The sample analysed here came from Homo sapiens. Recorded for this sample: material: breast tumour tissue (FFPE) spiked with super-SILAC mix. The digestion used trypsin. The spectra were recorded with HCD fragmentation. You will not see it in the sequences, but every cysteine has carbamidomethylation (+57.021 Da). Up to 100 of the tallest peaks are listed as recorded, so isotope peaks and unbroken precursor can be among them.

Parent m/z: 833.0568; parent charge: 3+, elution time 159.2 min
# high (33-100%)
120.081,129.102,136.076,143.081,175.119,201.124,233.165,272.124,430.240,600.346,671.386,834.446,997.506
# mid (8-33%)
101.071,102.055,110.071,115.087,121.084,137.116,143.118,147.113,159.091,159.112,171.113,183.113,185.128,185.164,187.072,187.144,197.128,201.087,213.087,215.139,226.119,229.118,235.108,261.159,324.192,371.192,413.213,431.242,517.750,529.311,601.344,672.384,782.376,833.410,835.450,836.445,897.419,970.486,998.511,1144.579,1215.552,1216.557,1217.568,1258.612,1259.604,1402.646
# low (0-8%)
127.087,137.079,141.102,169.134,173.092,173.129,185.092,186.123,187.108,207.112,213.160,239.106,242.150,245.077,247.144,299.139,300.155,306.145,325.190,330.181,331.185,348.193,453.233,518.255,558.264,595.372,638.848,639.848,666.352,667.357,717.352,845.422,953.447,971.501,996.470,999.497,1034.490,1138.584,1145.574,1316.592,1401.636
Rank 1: AAEVWM[Oxidation]DEYKNFYYAAVPSAR
Posterior probability: 99%
Also possible: nothing close
Formula: C115H161N27O34S
Intensity explained: 58%
From protein: Polypeptide N-acetylgalactosaminyltransferase 2 (GALNT2, Q10471)
Residues: 384-404
Protein's organism: Homo sapiens
Measured neutral mass: 2496.149 Da
Stretches of unproven order: W5-M6, D7-K10, P18-A20
Peak annotations: 102.055 imm E, 115.087 a2, 120.081 imm F, 121.084 imm F 13C, 136.076 imm Y, 137.079 imm Y 13C, 143.081 b2, 143.118 int. AV-CO, 159.091 imm W, 169.134 int. VP-CO, 171.113 int. AV, 173.092 int. AE-CO, 175.119 y1, 185.092 int. PS, 197.128 int. VP, 201.087 int. AE, 201.124 int. EV-CO, 207.112 y4-NH3 2+, 229.118 int. EV, 235.108 int. YA, 242.150 int. AAV, 245.077 int. DE, 272.124 b3, 300.155 int. AEV, 306.145 int. YAA, 371.192 b4, 413.213 y4-NH3, 430.240 y4, 431.242 y4 13C, 529.311 y5, 600.346 y6, 601.344 y6 13C, 671.386 y7, 672.384 y7 13C, 897.419 y15 2+, 997.506 y9, 998.511 y9 13C, 1144.579 y10, 1145.574 y10 13C, 1258.612 y11